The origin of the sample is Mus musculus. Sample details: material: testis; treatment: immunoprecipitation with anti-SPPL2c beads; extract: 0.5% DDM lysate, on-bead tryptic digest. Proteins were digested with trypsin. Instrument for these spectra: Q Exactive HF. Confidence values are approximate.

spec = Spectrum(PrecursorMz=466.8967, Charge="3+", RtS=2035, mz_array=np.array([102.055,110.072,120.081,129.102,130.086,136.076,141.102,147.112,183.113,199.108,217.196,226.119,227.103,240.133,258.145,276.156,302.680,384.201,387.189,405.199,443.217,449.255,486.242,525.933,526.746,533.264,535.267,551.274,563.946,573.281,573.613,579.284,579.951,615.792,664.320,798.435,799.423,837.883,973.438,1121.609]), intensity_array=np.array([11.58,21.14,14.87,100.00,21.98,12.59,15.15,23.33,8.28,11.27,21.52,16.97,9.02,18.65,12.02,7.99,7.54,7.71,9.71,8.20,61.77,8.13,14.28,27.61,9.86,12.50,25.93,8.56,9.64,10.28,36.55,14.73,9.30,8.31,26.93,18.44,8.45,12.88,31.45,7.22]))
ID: APEKPEDVQEEK
Confidence in the match: confident
Runners-up: none
Chemical formula: C59H95N15O24
Precursor mass error: +0.6 ppm
Matched intensity: 50%
Bond coverage: 8 of 11
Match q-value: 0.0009
Protein match: Calmegin (Clgn, P52194)
Position in protein: 528-539
Taxon: Mus musculus
Neutral mass: 1397.668 Da
Stretches of unproven order: P5-V8
Peak labels: [(147.112, "y1"), (276.156, "y2"), (405.199, "y3"), (533.264, "y4"), (973.438, "y8"), (551.274, "y9²⁺"), (615.792, "y10²⁺"), (664.320, "y11²⁺"), (443.217, "y11³⁺"), (129.102, "y1-H2O"), (130.086, "y1-NH3"), (258.145, "y2-H2O"), (387.189, "y3-H2O"), (141.102, "a2"), (102.055, "Imm-E")]